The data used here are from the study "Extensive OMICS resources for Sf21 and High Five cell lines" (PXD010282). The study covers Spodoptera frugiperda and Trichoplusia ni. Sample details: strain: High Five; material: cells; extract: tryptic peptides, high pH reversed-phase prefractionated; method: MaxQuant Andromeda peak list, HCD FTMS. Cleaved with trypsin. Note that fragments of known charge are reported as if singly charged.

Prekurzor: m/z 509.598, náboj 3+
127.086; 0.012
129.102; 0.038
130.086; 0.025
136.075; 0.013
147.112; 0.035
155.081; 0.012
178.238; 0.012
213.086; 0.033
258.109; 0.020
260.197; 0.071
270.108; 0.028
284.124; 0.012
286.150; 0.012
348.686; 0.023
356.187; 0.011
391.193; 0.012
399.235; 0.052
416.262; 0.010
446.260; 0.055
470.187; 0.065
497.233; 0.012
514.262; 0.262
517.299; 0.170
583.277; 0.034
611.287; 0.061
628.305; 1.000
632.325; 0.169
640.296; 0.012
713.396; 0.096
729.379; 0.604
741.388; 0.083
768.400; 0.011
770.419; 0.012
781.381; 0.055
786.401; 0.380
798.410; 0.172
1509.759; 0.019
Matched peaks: 127.086 is int GP-CO | 129.102 is y1-H2O | 130.086 is y1-NH3 | 147.112 is y1 | 155.081 is int GP | 213.086 is int PD | 258.109 is int AGE | 260.197 is y2 | 270.108 is int GPD | 284.124 is int PDA | 286.150 is b2 | 356.187 is y7-H2O++ | 391.193 is b7-NH3++ | 399.235 is b3 | 446.260 is y4 | 470.187 is int PDAGE | 497.233 is b4-NH3 | 514.262 is b4 | 517.299 is y5 | 583.277 is int PDAGEL | 628.305 is b5 | 632.325 is y6 | 713.396 is a6 | 729.379 is y7 | 741.388 is b6 | 770.419 is a7 | 781.381 is b7-NH3 | 786.401 is y8 | 798.410 is b7
Candidates:
1) REIDNLGPDAGELK (very high, 99%)
Calculated mass: 1525.7736 Da
Explained intensity: 96%
Neutral mass: 1525.772 Da